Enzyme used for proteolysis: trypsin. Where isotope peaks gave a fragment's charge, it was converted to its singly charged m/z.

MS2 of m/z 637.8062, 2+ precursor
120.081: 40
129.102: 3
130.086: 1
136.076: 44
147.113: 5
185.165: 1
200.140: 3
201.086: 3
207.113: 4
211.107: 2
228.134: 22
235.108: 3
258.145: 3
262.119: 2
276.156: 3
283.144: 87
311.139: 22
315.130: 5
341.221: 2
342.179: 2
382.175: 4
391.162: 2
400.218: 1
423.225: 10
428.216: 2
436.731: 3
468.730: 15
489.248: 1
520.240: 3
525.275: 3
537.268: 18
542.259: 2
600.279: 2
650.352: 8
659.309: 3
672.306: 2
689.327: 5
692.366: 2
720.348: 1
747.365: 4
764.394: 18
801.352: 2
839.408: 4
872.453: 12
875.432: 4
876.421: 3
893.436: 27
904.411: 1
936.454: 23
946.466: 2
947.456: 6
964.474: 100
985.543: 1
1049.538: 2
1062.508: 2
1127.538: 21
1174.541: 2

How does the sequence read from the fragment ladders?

Precursor (2+) at m/z 637.8062: neutral mass 1273.598 Da.

Stepping through the y ions from the C-terminus, beginning from water plus a proton (19.018):
y1 147.113: +128.095 = K
y2 276.156: +129.043 = E
y3 423.225: +147.069 = F
y4 537.268: +114.043 = N
y5 650.352: +113.084 = L/I
y6 764.394: +114.042 = N
y7 893.436: +129.042 = E
y8 964.474: +71.038 = A
y9 1127.538: +163.064 = Y
Remaining mass between the last y ion and MH+: 147.07 = F

b ladder, starting at 1.007 for a proton, read from the N-terminus:
b2 311.139: +310.132 = tentatively F + Y, order unknown
b3 382.175: +71.036 = A

The peptide comes out as FYAENLNFEK, calculated mass 1273.598 Da. The steps do not tell L from I, so the letters chosen there are not shown by the ladders.

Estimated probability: 99%
Fragment matches:
* 120.081 = imm. F
* 129.102 = y1-H2O
* 130.086 = y1-NH3
* 136.076 = imm. Y
* 147.113 = y1
* 200.140 = int(NL-CO)
* 201.086 = int(AE)
* 207.113 = int(YA-CO)
* 228.134 = int(NL)
* 235.108 = int(YA)
* 258.145 = y2-H2O
* 262.119 = int(NF)
* 276.156 = y2
* 283.144 = a2
* 311.139 = b2
* 315.130 = int(AEN)
* 342.179 = int(NLN)
* 382.175 = b3
* 391.162 = int(NFE)
* 423.225 = y3
* 428.216 = int(AENL)
* 489.248 = int(NLNF)
* 520.240 = y4-NH3
* 537.268 = y4
* 650.352 = y5
* 747.365 = y6-NH3
* 764.394 = y6
* 875.432 = y7-H2O
* 893.436 = y7
* 946.466 = y8-H2O
* 947.456 = y8-NH3
* 964.474 = y8
* 1127.538 = y9